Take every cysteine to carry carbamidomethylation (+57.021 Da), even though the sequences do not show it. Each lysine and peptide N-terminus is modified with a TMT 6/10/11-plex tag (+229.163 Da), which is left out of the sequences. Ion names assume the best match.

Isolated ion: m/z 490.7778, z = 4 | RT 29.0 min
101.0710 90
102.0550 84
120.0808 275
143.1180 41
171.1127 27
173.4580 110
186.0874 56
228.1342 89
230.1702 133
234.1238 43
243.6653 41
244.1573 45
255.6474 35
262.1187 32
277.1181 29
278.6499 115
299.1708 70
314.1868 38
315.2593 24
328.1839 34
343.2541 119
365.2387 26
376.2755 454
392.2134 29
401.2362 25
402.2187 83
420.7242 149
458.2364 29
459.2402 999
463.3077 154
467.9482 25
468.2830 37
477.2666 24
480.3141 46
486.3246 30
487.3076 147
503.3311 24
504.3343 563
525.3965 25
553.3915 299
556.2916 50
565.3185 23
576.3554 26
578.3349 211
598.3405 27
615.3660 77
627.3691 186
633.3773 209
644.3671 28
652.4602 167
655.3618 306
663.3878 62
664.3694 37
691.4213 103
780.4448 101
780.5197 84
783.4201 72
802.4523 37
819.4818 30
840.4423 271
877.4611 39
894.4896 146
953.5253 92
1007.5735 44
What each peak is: y_1 376.2755, y_2 504.3343, y_3 633.3773, y_4 780.4448, y_5 894.4896, y_6 1007.5735, b_2 402.2187, b_3 459.2402, b_4 556.2916, b_5 655.3618, b_6 783.4201, b_7 840.4423, b_8 953.5253, y_2-18 486.3246, y_2-17 487.3076, y_2-17(2+) 244.1573, y_3-18 615.3660, y_5-17 877.4611, y_9-18(2+) 644.3671, a_5 627.3691, internal-GI-28 143.1180, internal-GI 171.1127, internal-QG 186.0874, internal-VQ 228.1342, internal-NF-28 234.1238, internal-NF 262.1187, internal-FE 277.1181, internal-QGI 299.1708, immonium Q 101.0710, immonium E 102.0550, immonium F 120.0808, cleaved tag 230.1702
Candidates: {"GDGPVQGIINFEQK": "high, 99%"}
PTMs: only the fixed ones
Molecular formula: C82[13C]8H144N20[15N]2O26
Theoretical neutral mass: 1959.0831 Da
Matched intensity: 69%
Backbone bonds with an ion: 12 of 13
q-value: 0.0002

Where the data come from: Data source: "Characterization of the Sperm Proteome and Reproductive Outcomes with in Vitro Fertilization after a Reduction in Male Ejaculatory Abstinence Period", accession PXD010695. Sample: Homo sapiens. Sample details: material: sperm from semen; clinical group: normal. For digestion, trypsin was used. Fragment spectra were generated by HCD and measured on Orbitrap Fusion.